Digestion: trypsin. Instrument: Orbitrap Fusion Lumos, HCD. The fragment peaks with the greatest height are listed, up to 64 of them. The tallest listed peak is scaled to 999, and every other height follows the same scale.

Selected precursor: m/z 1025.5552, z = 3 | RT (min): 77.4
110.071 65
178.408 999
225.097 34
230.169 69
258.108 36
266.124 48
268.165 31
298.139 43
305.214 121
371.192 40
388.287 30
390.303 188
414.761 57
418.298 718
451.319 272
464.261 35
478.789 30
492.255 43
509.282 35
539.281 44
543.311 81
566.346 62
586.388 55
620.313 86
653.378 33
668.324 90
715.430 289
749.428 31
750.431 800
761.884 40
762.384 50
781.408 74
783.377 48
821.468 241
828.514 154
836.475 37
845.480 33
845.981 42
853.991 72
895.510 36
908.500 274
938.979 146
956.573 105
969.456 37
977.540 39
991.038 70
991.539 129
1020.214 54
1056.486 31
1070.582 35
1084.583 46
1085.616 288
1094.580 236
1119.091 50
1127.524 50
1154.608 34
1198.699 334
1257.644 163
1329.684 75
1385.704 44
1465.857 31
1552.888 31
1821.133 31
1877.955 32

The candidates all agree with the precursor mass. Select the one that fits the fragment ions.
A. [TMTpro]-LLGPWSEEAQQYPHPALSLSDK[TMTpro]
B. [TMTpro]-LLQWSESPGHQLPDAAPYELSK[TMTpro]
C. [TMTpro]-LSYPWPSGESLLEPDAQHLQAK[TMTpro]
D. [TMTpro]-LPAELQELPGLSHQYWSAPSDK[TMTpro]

Answer: D ([TMTpro]-LPAELQELPGLSHQYWSAPSDK[TMTpro]). Looking at matched b and y ions, we get 4 for A, 2 for B, 2 for C and 22 for D.

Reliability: 0.99
Peak labels: 110.071 imm(H); 225.097 internal SH; 258.108 internal QE; 266.124 internal HQ; 268.165 internal LPG; 298.139 internal PAE; 305.214 cleaved tag; 371.192 internal ELQ; 390.303 a1; 418.298 b1; 451.319 y1; 492.255 internal PGLSH; 539.281 y7-17^2+; 566.346 y2; 586.388 b3; 620.313 y8-18^2+; 653.378 y3; 668.324 internal PAELQE; 715.430 b4; 750.431 y4; 761.884 y10^2+; 762.384 y10^2+ isotope; 821.468 y5; 828.514 b5; 836.475 b13-18^2+; 845.480 b13^2+; 845.981 b13^2+ isotope; 908.500 y6; 938.979 y14^2+; 956.573 b6; 991.038 b15^2+; 991.539 b15^2+ isotope; 1085.616 b7; 1094.580 y7; 1119.091 b17-17^2+; 1154.608 b18-17^2+; 1198.699 b8; 1257.644 y8; 1385.704 y9; 1465.857 b11; 1552.888 b12